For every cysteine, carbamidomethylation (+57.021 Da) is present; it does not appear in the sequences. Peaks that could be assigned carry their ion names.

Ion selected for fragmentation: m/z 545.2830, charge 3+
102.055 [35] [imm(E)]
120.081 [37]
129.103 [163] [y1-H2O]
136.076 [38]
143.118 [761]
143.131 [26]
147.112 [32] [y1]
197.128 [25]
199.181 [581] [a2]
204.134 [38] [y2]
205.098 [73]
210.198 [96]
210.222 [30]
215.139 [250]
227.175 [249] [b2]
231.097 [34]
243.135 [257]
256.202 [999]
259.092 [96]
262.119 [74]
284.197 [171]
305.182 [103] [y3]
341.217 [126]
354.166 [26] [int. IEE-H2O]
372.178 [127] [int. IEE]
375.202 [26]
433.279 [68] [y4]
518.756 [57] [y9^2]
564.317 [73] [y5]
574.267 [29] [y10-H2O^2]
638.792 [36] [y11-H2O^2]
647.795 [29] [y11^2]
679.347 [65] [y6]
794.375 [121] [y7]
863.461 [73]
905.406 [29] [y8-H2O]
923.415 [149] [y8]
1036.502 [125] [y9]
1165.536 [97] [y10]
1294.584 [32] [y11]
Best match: LLIEELEDN[+0.9840]MKTGK
Match probability: 99%
Elemental formula: C70H120N16O26S
Precursor error: -0.5 ppm
Intensity explained: 41%
Backbone bonds with an ion: 12 of 13
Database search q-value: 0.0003
Neutral mass: 1632.827 Da

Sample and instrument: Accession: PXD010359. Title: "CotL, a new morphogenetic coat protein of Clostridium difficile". The specimen is from Clostridioides difficile 630. Experimental condition: strain: 630; material: spores; extract: total spore proteins, urea 8 M. The digesting enzyme was trypsin. The fragmentation method was HCD, and the measurements were made on Q Exactive HF.